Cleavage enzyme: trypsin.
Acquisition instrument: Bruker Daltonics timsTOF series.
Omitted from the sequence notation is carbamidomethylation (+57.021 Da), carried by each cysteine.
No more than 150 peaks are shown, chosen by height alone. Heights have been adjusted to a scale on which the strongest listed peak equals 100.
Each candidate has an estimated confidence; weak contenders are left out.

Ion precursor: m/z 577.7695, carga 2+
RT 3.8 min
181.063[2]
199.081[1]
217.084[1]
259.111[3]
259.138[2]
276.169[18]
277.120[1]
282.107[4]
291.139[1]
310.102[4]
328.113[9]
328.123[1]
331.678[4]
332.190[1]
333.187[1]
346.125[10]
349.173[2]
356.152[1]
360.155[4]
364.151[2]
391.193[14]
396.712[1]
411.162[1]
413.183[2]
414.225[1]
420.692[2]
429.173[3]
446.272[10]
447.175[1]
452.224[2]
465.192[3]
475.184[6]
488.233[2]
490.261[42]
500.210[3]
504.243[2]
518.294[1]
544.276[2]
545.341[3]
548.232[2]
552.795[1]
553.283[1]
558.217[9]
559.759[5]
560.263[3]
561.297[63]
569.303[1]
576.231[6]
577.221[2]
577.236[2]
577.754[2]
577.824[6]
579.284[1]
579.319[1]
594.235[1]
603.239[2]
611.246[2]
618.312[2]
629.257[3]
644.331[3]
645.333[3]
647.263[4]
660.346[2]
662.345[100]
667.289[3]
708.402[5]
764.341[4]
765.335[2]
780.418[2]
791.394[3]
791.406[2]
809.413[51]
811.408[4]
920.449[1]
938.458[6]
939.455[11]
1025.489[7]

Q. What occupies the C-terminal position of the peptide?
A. R, that is, arginine.

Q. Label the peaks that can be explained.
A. 276.169 -> y(2) +TR | 391.193 -> y(3) +D | 490.261 -> y(4) +V | 561.297 -> y(5) +A | 662.345 -> y(6) +T | 331.678 -> y(6)^2 | 809.413 -> y(7) +F | 938.458 -> y(8) +E | 1025.489 -> y(9) +S | 217.084 -> b(2) +ES | 346.125 -> b(3) +E | 594.235 -> b(5) +FT | 764.341 -> b(7) +AV | 259.138 -> y(2)-NH3 | 544.276 -> y(5)-NH3 | 644.331 -> y(6)-H2O | 791.406 -> y(7)-H2O | 920.449 -> y(8)-H2O | 504.243 -> y(9)-H2O^2 | 328.113 -> b(3)-H2O | 475.184 -> b(4)-H2O | 647.263 -> b(6)-H2O | 277.120 -> internal EF | 364.151 -> internal SEF

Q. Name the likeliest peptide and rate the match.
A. ESEFTAVDTR
Estimated probability: 99%

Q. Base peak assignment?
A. The ion y(6) accounts for m/z 662.345: the last 6 residues (TAVDTR), charge 1+.